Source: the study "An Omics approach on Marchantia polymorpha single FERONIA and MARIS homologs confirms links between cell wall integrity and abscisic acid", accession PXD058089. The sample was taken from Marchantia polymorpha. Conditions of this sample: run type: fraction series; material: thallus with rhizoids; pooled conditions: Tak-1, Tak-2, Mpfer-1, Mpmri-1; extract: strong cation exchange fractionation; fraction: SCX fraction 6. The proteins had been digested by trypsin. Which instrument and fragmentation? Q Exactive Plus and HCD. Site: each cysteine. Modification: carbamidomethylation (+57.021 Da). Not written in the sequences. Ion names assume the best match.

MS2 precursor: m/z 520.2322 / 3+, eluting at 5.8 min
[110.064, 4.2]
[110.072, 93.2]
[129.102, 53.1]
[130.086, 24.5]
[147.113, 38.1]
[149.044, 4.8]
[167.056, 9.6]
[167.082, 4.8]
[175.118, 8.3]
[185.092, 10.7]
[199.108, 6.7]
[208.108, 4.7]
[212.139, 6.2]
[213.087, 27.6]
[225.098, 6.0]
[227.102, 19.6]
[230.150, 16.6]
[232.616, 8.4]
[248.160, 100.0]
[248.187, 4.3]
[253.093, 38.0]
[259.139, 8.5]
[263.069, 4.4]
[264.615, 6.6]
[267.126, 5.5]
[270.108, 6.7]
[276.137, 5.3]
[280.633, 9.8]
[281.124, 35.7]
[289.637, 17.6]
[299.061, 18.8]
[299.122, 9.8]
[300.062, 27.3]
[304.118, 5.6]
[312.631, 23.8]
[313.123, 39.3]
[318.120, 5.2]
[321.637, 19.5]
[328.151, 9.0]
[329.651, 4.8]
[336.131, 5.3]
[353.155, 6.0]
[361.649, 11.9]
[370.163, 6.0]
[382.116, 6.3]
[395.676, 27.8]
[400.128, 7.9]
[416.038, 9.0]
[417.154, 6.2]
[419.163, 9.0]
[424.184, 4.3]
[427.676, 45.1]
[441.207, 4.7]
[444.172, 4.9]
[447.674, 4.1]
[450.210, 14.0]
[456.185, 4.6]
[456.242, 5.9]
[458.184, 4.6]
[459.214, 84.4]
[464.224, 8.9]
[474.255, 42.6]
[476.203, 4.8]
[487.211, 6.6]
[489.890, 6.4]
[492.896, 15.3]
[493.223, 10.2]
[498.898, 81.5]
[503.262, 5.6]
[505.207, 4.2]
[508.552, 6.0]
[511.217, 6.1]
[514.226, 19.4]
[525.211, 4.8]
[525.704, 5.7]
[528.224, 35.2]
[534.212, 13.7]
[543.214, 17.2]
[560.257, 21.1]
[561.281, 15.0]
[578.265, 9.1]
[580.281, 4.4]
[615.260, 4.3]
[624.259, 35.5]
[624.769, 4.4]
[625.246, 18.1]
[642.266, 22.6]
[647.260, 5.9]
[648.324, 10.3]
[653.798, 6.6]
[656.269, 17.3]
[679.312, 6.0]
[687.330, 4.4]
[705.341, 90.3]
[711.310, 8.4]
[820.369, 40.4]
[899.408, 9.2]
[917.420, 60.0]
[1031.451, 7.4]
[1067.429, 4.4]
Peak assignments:
- 147.113: y1
- 248.160: y2
- 474.255: y4
- 648.324: y6
- 705.341: y7
- 820.369: y8
- 917.420: y9
- 459.214: y9^2
- 580.281: y11^2
- 653.798: y12^2
- 711.310: y13^2
- 253.093: b2
- 400.128: b3
- 528.224: b4
- 264.615: b4^2
- 642.266: b5
- 321.637: b5^2
- 370.163: b6^2
- 427.676: b7^2
- 456.185: b8^2
- 543.214: b10^2
- 656.269: b12^2
- 129.102: y1-18
- 130.086: y1-17
- 230.150: y2-18
- 456.242: y4-18
- 687.330: y7-18
- 899.408: y9-18
- 450.210: y9-18^2
- 679.312: y13-64^2
- 336.131: b3-64
- 382.116: b3-18
- 464.224: b4-64
- 578.265: b5-64
- 624.259: b5-18
- 625.246: b5-17
- 312.631: b5-18^2
- 313.123: b5-17^2
- 361.649: b6-17^2
- 419.163: b7-17^2
- 447.674: b8-17^2
- 1067.429: b10-18
- 534.212: b10-18^2
- 647.260: b12-18^2
- 225.098: a2
- 498.898: p-64^3
- 514.226: p-18^3
- 167.082: int SP-18
- 185.092: int SP
- 199.108: int PE-28
- 213.087: int PD
- 227.102: int PE
- 263.069: int DM(ox)
- 270.108: int PDG
- 276.137: int M(ox)K
- 328.151: int PET
- 444.172: int PDGSS
- 505.207: int DM(ox)KN
- 110.072: imm H
Suggested sequence: HDM(ox)KNPDGSSPETK
Confidence in the match: 0.99
Lower-ranked matches: none in contention
PTMs: oxidation on M3
Elemental formula: C62H99N19O26S
Explained intensity: 78%
Backbone bonds with an ion: 11 of 13
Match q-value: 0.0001
Precursor neutral mass: 1557.675 Da
Order not fixed by the main ion series: P11-E12